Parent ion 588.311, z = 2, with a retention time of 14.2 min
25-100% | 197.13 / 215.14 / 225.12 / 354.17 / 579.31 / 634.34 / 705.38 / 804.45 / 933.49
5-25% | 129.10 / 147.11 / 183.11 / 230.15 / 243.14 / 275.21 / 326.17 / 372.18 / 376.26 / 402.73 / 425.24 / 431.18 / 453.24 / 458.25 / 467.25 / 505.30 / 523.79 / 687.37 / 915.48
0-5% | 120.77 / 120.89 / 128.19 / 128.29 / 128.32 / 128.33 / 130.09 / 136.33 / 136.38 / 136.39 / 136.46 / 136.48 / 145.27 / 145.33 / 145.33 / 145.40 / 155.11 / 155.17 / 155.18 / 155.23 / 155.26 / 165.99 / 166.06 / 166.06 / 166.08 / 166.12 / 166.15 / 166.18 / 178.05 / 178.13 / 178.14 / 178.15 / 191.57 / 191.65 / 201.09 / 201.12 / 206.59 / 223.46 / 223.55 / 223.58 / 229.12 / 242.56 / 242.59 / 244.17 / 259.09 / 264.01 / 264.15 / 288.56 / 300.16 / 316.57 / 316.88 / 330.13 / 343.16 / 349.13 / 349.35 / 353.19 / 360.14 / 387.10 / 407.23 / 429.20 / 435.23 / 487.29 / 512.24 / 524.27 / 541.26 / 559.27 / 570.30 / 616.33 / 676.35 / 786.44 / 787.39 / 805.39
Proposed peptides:
  ELEVAEETKK, 99%
Modifications: none | Theoretical neutral mass: 1174.6081 Da | Intensity explained: 80% | Bond coverage: 9 of 9 | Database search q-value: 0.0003 | Stretches of unproven order: none
Explained peaks:
129.10 → y1-H2O
130.09 → y1-NH3
147.11 → y1
201.09 → internal AE
201.12 → internal EV-CO
215.14 → a2
225.12 → b2-H2O
229.12 → internal EV
230.15 → internal TK
243.14 → b2
259.09 → internal EE
275.21 → y2
300.16 → internal EVA
330.13 → internal AEE
353.19 → y6++
354.17 → b3-H2O
360.14 → internal EET
372.18 → b3
376.26 → y3
402.73 → y7++
429.20 → internal EVAE
431.18 → internal AEET
453.24 → b4-H2O
458.25 → y8-H2O++
467.25 → y8++
487.29 → y4-H2O
505.30 → y4
523.79 → y9++
524.27 → b5-H2O
579.31 → precursor-H2O++
616.33 → y5-H2O
634.34 → y5
687.37 → y6-H2O
705.38 → y6
786.44 → y7-H2O
804.45 → y7
915.48 → y8-H2O
933.49 → y8

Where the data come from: Source organism: Candidatus Kuenenia stuttgartensis. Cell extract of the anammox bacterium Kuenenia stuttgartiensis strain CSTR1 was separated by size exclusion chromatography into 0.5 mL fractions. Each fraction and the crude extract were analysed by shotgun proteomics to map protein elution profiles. The sample: run type: fraction series; strain: CSTR1; material: cell extract; extract: size exclusion fraction F3 (0.5 mL); fraction: F3. For digestion, trypsin was used. The measurements used Orbitrap Fusion as the mass spectrometer and HCD for fragmentation.